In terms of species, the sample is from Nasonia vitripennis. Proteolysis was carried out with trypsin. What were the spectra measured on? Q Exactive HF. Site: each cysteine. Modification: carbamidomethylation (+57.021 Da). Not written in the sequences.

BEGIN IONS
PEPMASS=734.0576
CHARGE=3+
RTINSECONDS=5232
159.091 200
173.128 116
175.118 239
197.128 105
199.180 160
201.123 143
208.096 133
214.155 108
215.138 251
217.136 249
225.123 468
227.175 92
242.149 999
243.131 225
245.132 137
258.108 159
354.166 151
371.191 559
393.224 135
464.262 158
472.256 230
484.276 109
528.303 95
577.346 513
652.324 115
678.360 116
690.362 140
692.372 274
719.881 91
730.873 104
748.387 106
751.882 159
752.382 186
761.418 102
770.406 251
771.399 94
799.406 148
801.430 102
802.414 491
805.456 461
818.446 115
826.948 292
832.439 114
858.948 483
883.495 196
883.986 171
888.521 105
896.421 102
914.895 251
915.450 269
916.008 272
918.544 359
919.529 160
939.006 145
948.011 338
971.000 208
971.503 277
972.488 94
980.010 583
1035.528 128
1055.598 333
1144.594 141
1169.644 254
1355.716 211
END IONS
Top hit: LQEILTM[+15.9949]WNHLLDLAAFR - 0.99
PTMs: oxidation on M7; Elemental formula: C101H158N26O27S; Mass error: -0.0 ppm; Cleavages seen: 14 of 17; Neutral mass: 2199.151 Da; Order taken from the database: L1-Q2, L5-T6, A16-F17
Fragment assignments: {"159.091": "W immonium", "175.118": "y1", "197.128": "int. LT-H2O", "199.180": "int. IL-CO", "214.155": "a2", "215.138": "int. LT", "225.123": "b2-NH3", "227.175": "int. IL", "242.149": "b2", "258.108": "int. QE", "354.166": "b3-NH3", "371.191": "b3", "393.224": "y3", "464.262": "y4", "484.276": "b4", "528.303": "y9++", "577.346": "y5", "678.360": "y11++", "692.372": "y6", "719.881": "y12-CH4SO++", "751.882": "y12++", "752.382": "y12++ isotope", "805.456": "y7", "826.948": "y14-CH4SO++", "858.948": "y14++", "918.544": "y8", "948.011": "y16-CH4SO++", "971.000": "y16-H2O++", "971.503": "y16-NH3++", "980.010": "y16++", "1035.528": "y17-NH3++", "1055.598": "y9", "1169.644": "y10", "1355.716": "y11"}